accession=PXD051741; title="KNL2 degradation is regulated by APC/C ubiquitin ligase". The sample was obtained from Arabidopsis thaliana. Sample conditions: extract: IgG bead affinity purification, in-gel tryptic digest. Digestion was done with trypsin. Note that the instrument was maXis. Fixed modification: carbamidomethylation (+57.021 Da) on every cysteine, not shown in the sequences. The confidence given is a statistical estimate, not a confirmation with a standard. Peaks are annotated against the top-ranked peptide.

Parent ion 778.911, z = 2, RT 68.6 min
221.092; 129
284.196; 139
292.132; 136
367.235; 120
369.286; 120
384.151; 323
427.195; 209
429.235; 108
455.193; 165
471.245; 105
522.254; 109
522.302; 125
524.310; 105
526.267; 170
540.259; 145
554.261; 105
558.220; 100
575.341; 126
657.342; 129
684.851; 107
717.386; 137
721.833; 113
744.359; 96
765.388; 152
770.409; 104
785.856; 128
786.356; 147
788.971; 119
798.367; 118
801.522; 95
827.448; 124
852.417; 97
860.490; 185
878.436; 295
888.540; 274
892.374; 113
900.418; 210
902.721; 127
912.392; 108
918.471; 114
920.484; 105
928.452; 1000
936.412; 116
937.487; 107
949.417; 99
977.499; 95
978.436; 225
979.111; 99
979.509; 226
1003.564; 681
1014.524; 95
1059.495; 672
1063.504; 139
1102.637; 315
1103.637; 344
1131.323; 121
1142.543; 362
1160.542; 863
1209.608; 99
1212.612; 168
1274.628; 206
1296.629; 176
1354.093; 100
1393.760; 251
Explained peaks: 221.092 b2 | 427.195 a4 | 429.235 internal DSLL | 455.193 b4 | 526.267 a5 | 554.261 b5 | 575.341 y5 | 888.540 y8 | 1003.564 y9 | 1102.637 y10 | 1103.637 y10 M+1 | 1393.760 y13
Possible peptides: {"YGYAVDSLLEVLSK": 0.99}
Modified residues: none
Molecular formula: C72H113N15O23
Theoretical neutral mass: 1555.8134 Da
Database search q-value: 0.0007
Precursor neutral mass: 1555.807 Da
Probably co-isolated: LGLLTMYDQFLSR (2+, m/z 778.91): 284.196 b3 | 522.302 y4 | 765.388 y6 | 928.452 y7 | 1059.495 y8 | 1160.542 y9